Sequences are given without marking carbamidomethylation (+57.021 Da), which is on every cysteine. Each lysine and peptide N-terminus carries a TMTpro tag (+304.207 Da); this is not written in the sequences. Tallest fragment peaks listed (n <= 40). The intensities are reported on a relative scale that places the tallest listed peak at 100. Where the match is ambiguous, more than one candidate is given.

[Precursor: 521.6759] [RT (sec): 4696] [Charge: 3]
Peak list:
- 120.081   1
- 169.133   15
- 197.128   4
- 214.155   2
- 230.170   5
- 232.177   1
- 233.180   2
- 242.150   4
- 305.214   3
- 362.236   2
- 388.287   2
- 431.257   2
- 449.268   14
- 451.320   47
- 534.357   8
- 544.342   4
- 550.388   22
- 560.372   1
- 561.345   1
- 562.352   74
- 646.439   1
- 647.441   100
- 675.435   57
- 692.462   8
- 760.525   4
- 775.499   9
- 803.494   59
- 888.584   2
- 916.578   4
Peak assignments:
451.320	y1
550.388	y2
647.441	y3
760.525	y4
888.584	y5
362.236	b1
449.268	b2
562.352	b3
675.435	b4
803.494	b5
916.578	b6
431.257	b2-H2O
544.342	b3-H2O
534.357	a3
775.499	a5
169.133	int. PV-CO
197.128	int. PV
214.155	int. LQ-CO
242.150	int. LQ
305.214	tag ion
Ranked matches: {"GSLLQIPVK": "99%"}
Theoretical neutral mass: 1562.0053 Da
Precursor mass error: +0.4 ppm
Share of listed intensity explained: 95%
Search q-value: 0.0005
From protein: Sodium bicarbonate cotransporter 3 (Slc4a7, Q9R1N3)
Location: 1179-1187
Protein's organism: Rattus norvegicus

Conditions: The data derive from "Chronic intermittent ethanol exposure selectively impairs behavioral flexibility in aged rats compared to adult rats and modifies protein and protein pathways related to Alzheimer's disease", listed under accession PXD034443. Species: Rattus norvegicus. The sample: material: hippocampus; time: young adult (8 weeks old at start); tmt mix: ethanol gavage and water gavage rats; fraction: 20. Digestion enzyme: trypsin. Instrument: Q Exactive HF.